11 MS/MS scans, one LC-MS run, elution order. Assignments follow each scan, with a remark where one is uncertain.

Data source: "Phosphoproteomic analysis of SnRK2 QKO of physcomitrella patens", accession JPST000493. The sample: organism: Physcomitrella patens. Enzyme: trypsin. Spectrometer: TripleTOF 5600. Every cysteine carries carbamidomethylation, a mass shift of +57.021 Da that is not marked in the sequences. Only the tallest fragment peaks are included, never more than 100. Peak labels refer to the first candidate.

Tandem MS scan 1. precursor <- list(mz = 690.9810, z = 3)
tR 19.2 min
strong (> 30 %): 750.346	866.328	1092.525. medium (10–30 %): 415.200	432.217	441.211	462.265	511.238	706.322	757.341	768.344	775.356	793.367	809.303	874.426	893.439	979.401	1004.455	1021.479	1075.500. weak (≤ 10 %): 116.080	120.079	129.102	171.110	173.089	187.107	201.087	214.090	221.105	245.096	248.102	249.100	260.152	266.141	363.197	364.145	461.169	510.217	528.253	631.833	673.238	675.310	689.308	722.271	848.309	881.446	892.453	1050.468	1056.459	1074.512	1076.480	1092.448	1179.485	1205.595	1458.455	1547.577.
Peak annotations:
722.27 y6
809.30 y7 +S
866.33 y8 +G
979.40 y9 +I
1050.47 y10 +A
1179.49 y11 +E
510.22 b4
706.32 b6 +PV
793.37 b7 +S
1021.48 b9 +VE
511.24 b9++
1092.53 b10 +A
1205.60 b11 +I
129.10 y1-H2O
363.20 y3-H3PO4
768.34 y8-H3PO4
848.31 y8-H2O
881.45 y9-H3PO4
249.10 b2-NH3
173.09 b3-H2O++
689.31 b6-NH3
775.36 b7-H2O
874.43 b8-H2O
1004.46 b9-NH3
1074.51 b10-H2O
1075.50 b10-NH3
187.11 internal-VS
201.09 internal-EA
245.10 internal-PM(ox)
120.08 immonium F
Best candidate: QHPM(ox)PVSVEAIGSSSSS(ph)FK
Reliability: moderate
Other contenders: QHPM(ox)PVSVEAIGSSSS(ph)SFK - very weak; QHPM(ox)PVSVEAIGSSS(ph)SSFK - very weak; QHPM(ox)PVSVEAIGSS(ph)SSSFK - very weak
Positional isomers that this scan does not fully resolve.

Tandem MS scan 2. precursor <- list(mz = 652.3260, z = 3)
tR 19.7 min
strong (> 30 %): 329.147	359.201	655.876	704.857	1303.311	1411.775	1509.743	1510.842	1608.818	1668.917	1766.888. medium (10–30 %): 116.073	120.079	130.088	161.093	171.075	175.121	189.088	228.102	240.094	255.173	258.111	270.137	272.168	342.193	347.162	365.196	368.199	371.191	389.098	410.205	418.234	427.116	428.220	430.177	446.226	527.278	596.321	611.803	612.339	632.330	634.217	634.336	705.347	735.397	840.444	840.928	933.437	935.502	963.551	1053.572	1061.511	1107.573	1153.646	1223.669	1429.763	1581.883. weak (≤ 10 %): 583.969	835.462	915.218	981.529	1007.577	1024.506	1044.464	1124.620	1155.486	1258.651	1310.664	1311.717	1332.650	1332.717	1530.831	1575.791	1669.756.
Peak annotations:
175.12 y1 +R
359.20 y3 +PS
611.80 y11++
704.86 y13++ +SV
1509.74 y14 +T
1608.82 y15 +V
840.44 y16++ +A
1766.89 y17 +S
189.09 b2 +TS
347.16 b4 +SA
446.23 b5 +V
1429.76 b15
596.32 y6-H3PO4
1124.62 y11-H3PO4
1223.67 y12-H3PO4
612.34 y12-H3PO4++
1510.84 y15-H3PO4
1581.88 y16-H3PO4
1668.92 y17-H3PO4
171.08 b2-H2O
258.11 b3-H2O
329.15 b4-H2O
428.22 b5-H2O
1411.78 b15-H2O
161.09 a2
418.23 a5
Best candidate: TSSAVTSVTASLRPAS(ph)PSR
Reliability: very strong
Residues whose order the peaks leave open: T1-S2, S7-V8, T9-A15, P17-S18

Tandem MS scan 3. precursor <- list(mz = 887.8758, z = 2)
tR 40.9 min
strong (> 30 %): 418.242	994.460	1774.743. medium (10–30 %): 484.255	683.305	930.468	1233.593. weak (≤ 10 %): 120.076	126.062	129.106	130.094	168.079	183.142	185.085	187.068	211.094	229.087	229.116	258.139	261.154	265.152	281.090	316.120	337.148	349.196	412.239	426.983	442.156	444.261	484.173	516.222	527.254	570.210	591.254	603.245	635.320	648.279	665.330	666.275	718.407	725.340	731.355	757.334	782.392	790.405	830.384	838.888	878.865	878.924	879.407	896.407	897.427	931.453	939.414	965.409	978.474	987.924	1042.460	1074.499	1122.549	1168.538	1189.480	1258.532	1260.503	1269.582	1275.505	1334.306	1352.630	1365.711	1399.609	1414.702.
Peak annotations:
261.15 y2 +NK
635.32 y5 +M(ox)NL
782.39 y6 +F
897.43 y7 +D
994.46 y8 +P
316.12 b4
879.41 y7-H2O
930.47 y8-CH4SO
1233.59 y11-H3PO4
484.17 b6-NH3
683.31 b8-H3PO4
1042.46 b11-H3PO4
1189.48 b12-H3PO4
838.89 p-H3PO4++
878.87 p-H2O++
1774.74 p
Best candidate: NGGSQGS(ph)IPDFM(ox)NLNK
Reliability: very strong
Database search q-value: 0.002 | Residues whose order the peaks leave open: N1-S4, Q5-I8, M12-L14, N15-K16

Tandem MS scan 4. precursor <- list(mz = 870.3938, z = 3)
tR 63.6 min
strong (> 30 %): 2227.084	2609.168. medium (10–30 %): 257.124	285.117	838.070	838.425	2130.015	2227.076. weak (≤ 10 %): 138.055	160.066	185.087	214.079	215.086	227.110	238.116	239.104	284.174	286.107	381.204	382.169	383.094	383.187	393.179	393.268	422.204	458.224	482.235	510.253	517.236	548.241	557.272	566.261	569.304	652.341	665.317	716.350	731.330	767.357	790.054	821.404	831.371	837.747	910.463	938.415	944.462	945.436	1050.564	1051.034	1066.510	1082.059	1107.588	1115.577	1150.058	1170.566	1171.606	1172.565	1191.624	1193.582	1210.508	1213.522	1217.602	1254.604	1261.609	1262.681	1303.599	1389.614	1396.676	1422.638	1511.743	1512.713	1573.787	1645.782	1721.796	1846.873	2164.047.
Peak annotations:
284.17 y2 +HK
569.30 y5 +PTS
716.35 y6 +M(ox)
831.37 y7 +D
944.46 y8 +L
1573.79 y15
1846.87 y18 +EGS
2130.02 y21 +PSV
2227.08 y22 +P
383.09 b4
652.34 y6-CH4SO
1050.56 y10-CH4SO
1107.59 y11-CH4SO
214.08 b3-H3PO4
285.12 b4-H3PO4
382.17 b5-H3PO4
566.26 b7-H3PO4
665.32 b8-H3PO4
938.42 b11-H3PO4
1193.58 b14-H3PO4
837.75 p-H3PO4+++
2609.17 p
Best candidate: S(ph)GSAPPSVEGSLAAM(ox)GGLLDM(ox)PTSHK
Reliability: moderate
Other contenders: SGS(ph)APPSVEGSLAAM(ox)GGLLDM(ox)PTSHK - very weak
Positional isomers that this scan does not fully resolve.

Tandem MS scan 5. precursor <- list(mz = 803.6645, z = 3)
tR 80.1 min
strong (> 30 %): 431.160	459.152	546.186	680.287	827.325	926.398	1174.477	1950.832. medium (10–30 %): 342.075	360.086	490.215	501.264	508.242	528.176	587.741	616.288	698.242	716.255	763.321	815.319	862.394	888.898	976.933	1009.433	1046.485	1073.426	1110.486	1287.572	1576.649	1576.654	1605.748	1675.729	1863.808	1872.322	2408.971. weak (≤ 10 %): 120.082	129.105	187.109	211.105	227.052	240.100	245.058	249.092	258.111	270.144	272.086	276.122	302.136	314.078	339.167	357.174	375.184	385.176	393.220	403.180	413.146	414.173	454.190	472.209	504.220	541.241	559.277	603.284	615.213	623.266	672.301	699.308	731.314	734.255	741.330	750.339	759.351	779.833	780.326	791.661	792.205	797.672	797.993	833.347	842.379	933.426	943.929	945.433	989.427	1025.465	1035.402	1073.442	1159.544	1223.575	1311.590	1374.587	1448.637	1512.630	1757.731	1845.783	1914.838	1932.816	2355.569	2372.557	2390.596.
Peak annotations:
763.32 y12++
403.18 y6-H2O++
490.22 y8-H3PO4++
797.67 p-H2O+++
797.99 p-NH3+++
120.08 immonium F
Best candidate: MAFCSSLSFTSISS(ph)KS(ph)NPQK(ac)
Reliability: very weak
Other contenders: (ac)-MAFCSSLSFTSIS(ph)S(ph)KSNPQK - very weak; (ac)-MAFCSSLSFTSISS(ph)KS(ph)NPQK - very weak; (ac)-MAFCSSLSFTSIS(ph)SKS(ph)NPQK - very weak
Positional isomers that this scan does not fully resolve.

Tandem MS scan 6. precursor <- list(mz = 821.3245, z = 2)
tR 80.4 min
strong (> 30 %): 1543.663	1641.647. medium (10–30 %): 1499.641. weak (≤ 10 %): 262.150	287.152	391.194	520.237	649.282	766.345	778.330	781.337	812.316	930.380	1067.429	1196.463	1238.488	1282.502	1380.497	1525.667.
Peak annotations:
262.15 y2 +SR
391.19 y3 +E
520.24 y4 +E
649.28 y5 +E
778.33 y6 +E
1380.50 b10
287.15 b2-NH3
766.35 b6-H3PO4
1282.50 b10-H3PO4
812.32 p-H2O++
1641.65 p
Best candidate: FREYTS(ph)EEEESR
Reliability: weak
Other contenders: FREYT(ph)SEEEESR - very weak; FREY(ph)TSEEEESR - very weak
Positional isomers that this scan does not fully resolve.

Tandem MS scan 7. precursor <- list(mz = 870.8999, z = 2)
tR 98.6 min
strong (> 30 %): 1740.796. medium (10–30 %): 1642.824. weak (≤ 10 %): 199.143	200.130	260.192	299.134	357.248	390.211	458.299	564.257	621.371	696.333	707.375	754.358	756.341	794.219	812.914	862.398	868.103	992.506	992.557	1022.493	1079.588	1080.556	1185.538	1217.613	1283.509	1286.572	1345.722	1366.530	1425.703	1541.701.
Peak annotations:
260.19 y2 +LK
357.25 y3 +P
458.30 y4 +T
621.37 y5 +Y
992.56 y9
1079.59 y10 +S
756.34 y14++
1283.51 b12
299.13 b3-H3PO4
564.26 b6-H3PO4
1185.54 b12-H3PO4
1286.57 b13-H3PO4
1366.53 b13-H2O
862.40 p-NH3++
1740.80 p
Best candidate: TQS(ph)GAHSSNAVYTPLK
Reliability: strong
Other contenders: T(ph)QSGAHSSNAVYTPLK - very weak
Positional isomers that this scan does not fully resolve.
Residues whose order the peaks leave open: T1-Q2, S3-H6, S8-V11, L15-K16

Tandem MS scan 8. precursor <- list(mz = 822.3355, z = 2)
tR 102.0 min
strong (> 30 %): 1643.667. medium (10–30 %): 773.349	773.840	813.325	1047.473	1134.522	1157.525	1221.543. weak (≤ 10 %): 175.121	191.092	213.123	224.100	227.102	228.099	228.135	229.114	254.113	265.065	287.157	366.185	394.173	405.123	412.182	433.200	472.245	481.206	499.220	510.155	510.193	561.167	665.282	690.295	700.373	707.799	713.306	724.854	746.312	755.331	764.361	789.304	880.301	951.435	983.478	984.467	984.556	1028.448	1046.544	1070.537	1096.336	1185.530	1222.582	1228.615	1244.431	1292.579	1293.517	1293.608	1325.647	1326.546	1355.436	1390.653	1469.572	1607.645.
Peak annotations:
175.12 y1 +R
665.28 y5
764.36 y6 +V
1047.47 y9 +PAD
1134.52 y10 +S
1221.54 y11 +S
1292.58 y12 +A
510.16 b5
880.30 b9
1469.57 b14
983.48 y9-CH4SO
254.11 b3-H3PO4
405.12 b4-H2O
412.18 b5-H3PO4
499.22 b6-H3PO4
773.35 p-H3PO4++
813.33 p-H2O++
1643.67 p
Best candidate: S(ph)PSASSPADVEM(ox)VDR
Reliability: strong
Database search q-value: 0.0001 | Residues whose order the peaks leave open: S1-S3, P7-D9, E11-D14

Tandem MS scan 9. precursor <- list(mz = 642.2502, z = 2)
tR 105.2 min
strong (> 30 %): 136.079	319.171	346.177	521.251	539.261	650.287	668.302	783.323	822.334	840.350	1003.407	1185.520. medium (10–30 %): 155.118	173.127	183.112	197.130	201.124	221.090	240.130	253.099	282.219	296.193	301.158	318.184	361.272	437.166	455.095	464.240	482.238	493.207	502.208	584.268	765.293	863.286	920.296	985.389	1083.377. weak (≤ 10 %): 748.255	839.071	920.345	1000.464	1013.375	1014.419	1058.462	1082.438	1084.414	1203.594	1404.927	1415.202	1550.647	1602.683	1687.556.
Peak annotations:
319.17 y3 +GSR
482.24 y4 +Y
539.26 y5 +G
668.30 y6 +E
783.32 y7 +D
840.35 y8 +G
1003.41 y9 +Y
502.21 y9++
301.16 y3-H2O
521.25 y5-H2O
650.29 y6-H2O
822.33 y8-H2O
985.39 y9-H2O
493.21 y9-H2O++
183.11 b2-H3PO4
346.18 b3-H3PO4
253.10 a2
221.09 internal-YG
136.08 immonium Y
Best candidate: S(ph)LYGDEGYGSR
Reliability: very strong
Residues whose order the peaks leave open: S1-L2, G9-R11

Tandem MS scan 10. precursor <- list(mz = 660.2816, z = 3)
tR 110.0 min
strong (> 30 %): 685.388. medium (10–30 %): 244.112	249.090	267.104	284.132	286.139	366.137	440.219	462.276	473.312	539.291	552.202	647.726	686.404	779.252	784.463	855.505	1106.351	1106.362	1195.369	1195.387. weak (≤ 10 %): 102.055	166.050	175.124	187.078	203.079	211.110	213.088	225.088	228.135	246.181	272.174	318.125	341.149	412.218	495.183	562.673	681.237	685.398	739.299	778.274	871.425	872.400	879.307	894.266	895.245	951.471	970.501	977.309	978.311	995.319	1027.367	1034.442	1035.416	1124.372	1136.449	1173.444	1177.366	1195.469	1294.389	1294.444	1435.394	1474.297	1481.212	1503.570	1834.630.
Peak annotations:
246.18 y2 +VK
473.31 y5 +AGV
685.39 y7 +PD
784.46 y8 +V
855.51 y9 +A
894.27 b7
562.67 b9++ +TE
1195.39 b10 +A
1294.44 b11 +V
647.73 b11++
872.40 y17-H3PO4++
552.20 b5-H3PO4
681.24 b6-H3PO4
1106.35 b9-H2O
1177.37 b10-H2O
228.14 internal-AGV
341.15 internal-PDAG
102.06 immonium E
Best candidate: HSES(ph)EEDTEAVPDAGVVK
Reliability: weak
Other contenders: HS(ph)ESEEDTEAVPDAGVVK - weak
Positional isomers that this scan does not fully resolve.

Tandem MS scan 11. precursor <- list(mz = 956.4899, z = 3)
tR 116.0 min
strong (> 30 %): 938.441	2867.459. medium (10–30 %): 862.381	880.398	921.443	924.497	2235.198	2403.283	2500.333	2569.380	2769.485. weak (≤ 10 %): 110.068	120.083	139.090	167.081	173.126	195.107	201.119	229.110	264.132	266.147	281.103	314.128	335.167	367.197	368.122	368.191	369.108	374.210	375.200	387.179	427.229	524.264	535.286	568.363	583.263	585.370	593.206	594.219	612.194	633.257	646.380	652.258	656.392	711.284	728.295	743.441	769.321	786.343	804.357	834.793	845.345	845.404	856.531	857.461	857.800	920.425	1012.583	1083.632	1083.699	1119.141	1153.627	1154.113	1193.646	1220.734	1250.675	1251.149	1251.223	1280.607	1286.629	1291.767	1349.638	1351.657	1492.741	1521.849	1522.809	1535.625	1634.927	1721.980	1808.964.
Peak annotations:
585.37 y5
743.44 y7 +SA
856.53 y8 +I
1083.63 y10 +QV
1220.73 y11 +H
1291.77 y12 +A
646.38 y12++
1521.85 y14 +TE
1634.93 y15 +I
1721.98 y16 +S
1808.96 y17 +S
2235.20 y21
1153.63 y22++ +A
2403.28 y23 +P
2500.33 y24 +P
1250.68 y24++
368.12 b3 +SLS(ph)
633.26 b6 +PPA
845.35 b8 +PD
1193.65 y23-NH3++
2569.38 y25-H3PO4
367.20 b4-H3PO4
535.29 b6-H3PO4
173.13 a2
2867.46 p
Best candidate: SLS(ph)PPAPDTLSSITEAHQVISAPSLIR
Reliability: weak
Other contenders: S(ph)LSPPAPDTLSSITEAHQVISAPSLIR - weak
Positional isomers that this scan does not fully resolve.